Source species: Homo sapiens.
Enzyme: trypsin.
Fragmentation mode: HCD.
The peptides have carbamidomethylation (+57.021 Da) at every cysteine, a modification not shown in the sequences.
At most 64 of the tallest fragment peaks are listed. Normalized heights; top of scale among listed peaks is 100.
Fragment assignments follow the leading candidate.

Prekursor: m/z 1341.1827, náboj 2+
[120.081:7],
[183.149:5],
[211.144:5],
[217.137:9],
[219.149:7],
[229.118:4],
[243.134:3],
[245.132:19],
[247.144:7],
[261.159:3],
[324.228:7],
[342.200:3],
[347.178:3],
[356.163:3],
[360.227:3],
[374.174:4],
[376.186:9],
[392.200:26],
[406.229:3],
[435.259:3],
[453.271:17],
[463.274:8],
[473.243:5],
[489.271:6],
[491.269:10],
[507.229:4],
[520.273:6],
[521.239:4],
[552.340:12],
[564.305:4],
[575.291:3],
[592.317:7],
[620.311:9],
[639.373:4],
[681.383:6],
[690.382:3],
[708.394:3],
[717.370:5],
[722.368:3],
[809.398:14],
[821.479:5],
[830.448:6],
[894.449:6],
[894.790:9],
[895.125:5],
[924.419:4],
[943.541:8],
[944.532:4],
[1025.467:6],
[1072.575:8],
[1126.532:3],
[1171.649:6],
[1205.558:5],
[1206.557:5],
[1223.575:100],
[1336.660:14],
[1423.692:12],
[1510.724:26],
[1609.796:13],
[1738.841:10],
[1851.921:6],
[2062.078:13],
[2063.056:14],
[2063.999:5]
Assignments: {"y4": 406.229, "y5": 520.273, "y7": 722.368, "y8": 809.398, "y9": 924.419, "y10": 1025.467, "y11": 1126.532, "y12": 1223.575, "y13": 1336.660, "y14": 1423.692, "y15": 1510.724, "y16": 1609.796, "y17": 1738.841, "y18": 1851.921, "b2": 245.132, "b3": 392.200, "b4": 491.269, "b5": 620.311, "b6": 717.370, "b7": 830.448, "b8": 943.541, "b9": 1072.575, "b10": 1171.649, "y12-H2O": 1205.558, "y12-NH3": 1206.557, "a2": 217.137, "a4": 463.274, "a5": 592.317, "int PI-CO": 183.149, "int PI": 211.144, "int FV-CO": 219.149, "int VE": 229.118, "int LE": 243.134, "int FV": 247.144, "int LF": 261.159, "int PIL": 324.228, "int LEV": 342.200, "int LFV": 360.227, "int FVE": 376.186, "int EPIL": 453.271, "int FVEP": 473.243, "int LFVE": 489.271, "int PILEV": 552.340, "int PILEVS": 639.373, "imm F": 120.081}
Candidate peptides:
#1 MLFVEPILEVSSLPTTN[Deamidated]STTNSATK [very strong]
Intensity explained: 82%; From protein: Plasma protease C1 inhibitor (SERPING1, P05155); Species: Homo sapiens; Precursor neutral mass: 2680.351 Da; Residues the ladder does not order: M1-L2, S22-K25